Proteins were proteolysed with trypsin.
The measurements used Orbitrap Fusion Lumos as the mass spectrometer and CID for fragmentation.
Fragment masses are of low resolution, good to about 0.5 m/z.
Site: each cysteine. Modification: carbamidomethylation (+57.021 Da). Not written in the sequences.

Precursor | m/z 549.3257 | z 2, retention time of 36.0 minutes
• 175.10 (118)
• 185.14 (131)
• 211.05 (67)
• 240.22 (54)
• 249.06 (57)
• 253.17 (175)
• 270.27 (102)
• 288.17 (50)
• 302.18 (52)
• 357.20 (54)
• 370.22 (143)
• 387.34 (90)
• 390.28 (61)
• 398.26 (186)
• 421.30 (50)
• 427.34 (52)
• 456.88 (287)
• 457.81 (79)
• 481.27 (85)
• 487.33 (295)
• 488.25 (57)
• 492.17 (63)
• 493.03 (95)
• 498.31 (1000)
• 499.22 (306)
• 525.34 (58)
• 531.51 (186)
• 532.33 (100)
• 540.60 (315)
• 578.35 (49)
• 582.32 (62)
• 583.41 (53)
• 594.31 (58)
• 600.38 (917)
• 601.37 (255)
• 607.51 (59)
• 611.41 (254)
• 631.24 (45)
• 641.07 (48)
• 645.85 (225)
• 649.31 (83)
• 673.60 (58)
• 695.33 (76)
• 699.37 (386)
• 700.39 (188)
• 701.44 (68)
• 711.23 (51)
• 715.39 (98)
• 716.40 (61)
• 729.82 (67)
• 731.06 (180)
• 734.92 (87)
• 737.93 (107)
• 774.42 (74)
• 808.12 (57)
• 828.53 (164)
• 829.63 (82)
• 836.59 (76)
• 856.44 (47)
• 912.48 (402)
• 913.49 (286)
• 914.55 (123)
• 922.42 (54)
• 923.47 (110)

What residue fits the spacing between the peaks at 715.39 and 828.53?
Gap of 113.14 observed, consistent with residue mass 113.08 for leucine or isoleucine (L/I).

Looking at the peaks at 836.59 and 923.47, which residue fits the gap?
Delta = 86.88; match: serine (S) (residue mass 87.03).

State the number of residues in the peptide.
Residues: 10.

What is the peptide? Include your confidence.
#1 LRLDLPGASR - confident

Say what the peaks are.
* 175.10 = y1
* 253.17 = b2-NH3
* 270.27 = b2
* 390.28 = y4
* 481.27 = b4-NH3
* 487.33 = y5
* 488.25 = y5 isotope
* 493.03 = y9++
* 498.31 = b4
* 499.22 = b4 isotope
* 540.60 = prec-H2O++
* 582.32 = y6-H2O
* 594.31 = b5-NH3
* 600.38 = y6
* 601.37 = y6 isotope
* 611.41 = b5
* 715.39 = y7
* 828.53 = y8
* 829.63 = y8 isotope
* 836.59 = b8
* 923.47 = b9

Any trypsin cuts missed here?
The peptide has 1, after R2.

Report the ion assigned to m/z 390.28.
m/z 390.28 corresponds to y4, i.e. the last 4 residues (GASR), charge 1+.

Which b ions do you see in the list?
b2, b4, b5, b8 and b9.

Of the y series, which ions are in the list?
y1, y4, y5, y6, y7, y8 and y9.